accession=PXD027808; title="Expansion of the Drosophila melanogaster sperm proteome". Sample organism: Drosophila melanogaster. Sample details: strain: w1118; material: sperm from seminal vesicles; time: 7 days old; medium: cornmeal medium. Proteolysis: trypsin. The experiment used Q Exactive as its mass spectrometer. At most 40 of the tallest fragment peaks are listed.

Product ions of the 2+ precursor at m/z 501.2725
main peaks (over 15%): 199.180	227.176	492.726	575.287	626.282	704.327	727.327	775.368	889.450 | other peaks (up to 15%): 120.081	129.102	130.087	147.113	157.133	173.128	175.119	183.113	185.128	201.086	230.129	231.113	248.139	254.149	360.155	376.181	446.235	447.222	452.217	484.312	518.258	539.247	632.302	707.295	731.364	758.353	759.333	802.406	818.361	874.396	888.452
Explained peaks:
775.368 → y7
199.180 → a2
575.287 → y5
704.327 → y6
227.176 → b2
157.133 → internal IA-28
888.452 → y8
175.119 → y1
185.128 → internal IA
201.086 → internal AE
Potential peptides:
  IIAEANTNR (prob. 99%)
PTMs: none; Theoretical neutral mass: 1000.5302 Da; Precursor error: +0.3 ppm; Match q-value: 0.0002; From protein: Protein I'm not dead yet 2 (Indy2, Q9VDQ0); Protein positions: 284-292; Neutral mass: 1000.530 Da; Order not fixed by the main ion series: A5-N8
Apparently also in the isolation window: QFTSSSSMK (2+, m/z 501.73): y1 147.113, y4 452.217, y5 539.247, y6 626.282, y7 727.327, y8 874.396